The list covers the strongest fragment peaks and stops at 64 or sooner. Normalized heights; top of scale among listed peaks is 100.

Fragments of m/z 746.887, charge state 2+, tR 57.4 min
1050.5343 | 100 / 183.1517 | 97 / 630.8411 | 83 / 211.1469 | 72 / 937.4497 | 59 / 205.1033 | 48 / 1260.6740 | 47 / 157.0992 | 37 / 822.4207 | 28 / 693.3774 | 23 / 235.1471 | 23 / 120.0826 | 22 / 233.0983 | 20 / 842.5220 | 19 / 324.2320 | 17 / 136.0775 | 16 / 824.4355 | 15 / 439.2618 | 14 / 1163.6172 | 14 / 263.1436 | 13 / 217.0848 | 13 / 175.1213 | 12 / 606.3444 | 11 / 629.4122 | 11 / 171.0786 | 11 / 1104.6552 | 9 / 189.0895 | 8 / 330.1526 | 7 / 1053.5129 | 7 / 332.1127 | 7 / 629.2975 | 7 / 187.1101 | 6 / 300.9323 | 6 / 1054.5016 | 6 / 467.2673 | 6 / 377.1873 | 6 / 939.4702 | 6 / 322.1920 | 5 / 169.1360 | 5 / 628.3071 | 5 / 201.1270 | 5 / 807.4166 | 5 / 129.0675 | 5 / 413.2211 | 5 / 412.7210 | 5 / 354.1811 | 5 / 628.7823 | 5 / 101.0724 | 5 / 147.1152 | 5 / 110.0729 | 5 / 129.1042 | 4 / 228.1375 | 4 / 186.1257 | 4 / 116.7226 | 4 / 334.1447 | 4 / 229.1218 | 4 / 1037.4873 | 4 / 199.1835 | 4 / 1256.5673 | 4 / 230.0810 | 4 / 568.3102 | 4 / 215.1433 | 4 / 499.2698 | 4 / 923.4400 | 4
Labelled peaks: 1050.5343 (y9) | 183.1517 (PI-CO internal) | 630.8411 (y11(2+)) | 211.1469 (PI internal) | 937.4497 (y8) | 205.1033 (a2) | 1260.6740 (y11) | 822.4207 (y7) | 693.3774 (y6) | 120.0826 (Imm-F) | 233.0983 (b2) | 324.2320 (PIL internal) | 439.2618 (PILD internal) | 1163.6172 (y10) | 217.0848 (ES internal) | 175.1213 (y1) | 606.3444 (y5) | 189.0895 (ES-CO internal) | 330.1526 (b3) | 332.1127 (DES internal) | 322.1920 (y2) | 201.1270 (LD-CO internal) | 228.1375 (NL internal) | 229.1218 (LD internal)
Top candidate: TMPILDESGNLFR
Conf.: secure
Runners-up: none in contention
Modifications: none
Molecular formula: C65H105N17O21S
Cleavages seen: 9 of 12
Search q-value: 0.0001
Observed mass: 1491.759 Da

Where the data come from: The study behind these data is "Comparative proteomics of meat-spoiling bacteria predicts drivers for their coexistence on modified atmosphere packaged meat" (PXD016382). The sample: material: bacterial cells; medium: meat simulation medium; time: exponential growth phase. The protease here was trypsin. Instrument used: Q Exactive HF-X. Fragmentation used: HCD.